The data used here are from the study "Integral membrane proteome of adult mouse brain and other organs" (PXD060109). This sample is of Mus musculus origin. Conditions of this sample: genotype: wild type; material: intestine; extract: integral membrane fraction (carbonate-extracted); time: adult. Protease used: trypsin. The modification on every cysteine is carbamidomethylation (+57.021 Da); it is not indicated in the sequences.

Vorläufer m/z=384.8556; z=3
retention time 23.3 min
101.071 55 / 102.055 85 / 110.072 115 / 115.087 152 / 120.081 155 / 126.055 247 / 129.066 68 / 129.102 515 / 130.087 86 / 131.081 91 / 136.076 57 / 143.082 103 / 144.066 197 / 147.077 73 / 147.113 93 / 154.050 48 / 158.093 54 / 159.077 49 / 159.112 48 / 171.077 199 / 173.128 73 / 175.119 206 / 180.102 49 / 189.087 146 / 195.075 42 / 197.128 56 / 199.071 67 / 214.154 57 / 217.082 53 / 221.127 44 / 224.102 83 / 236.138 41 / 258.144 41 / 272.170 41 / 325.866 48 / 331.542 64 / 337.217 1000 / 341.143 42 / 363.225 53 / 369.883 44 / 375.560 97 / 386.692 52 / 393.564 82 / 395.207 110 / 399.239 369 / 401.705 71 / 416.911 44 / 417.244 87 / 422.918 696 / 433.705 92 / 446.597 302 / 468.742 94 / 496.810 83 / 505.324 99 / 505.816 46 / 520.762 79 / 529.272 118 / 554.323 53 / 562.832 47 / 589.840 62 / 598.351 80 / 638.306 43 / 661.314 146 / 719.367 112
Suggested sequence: DTFKEEQQK
Certainty: strong, 90%
Modified residues: none
Neutral mass: 1151.545 Da
Residues whose order the peaks leave open: D1-T2, E5-Q8
Matched peaks: y1 = 147.11, y5 = 661.31, y6 2+ = 395.21, y7 2+ = 468.74, b2 = 217.08, y1-H2O = 129.10, y1-NH3 = 130.09, y2-NH3 = 258.14, y6-NH3 2+ = 386.69, b2-H2O = 199.07, a2 = 189.09, Q immonium = 101.07, E immonium = 102.06, F immonium = 120.08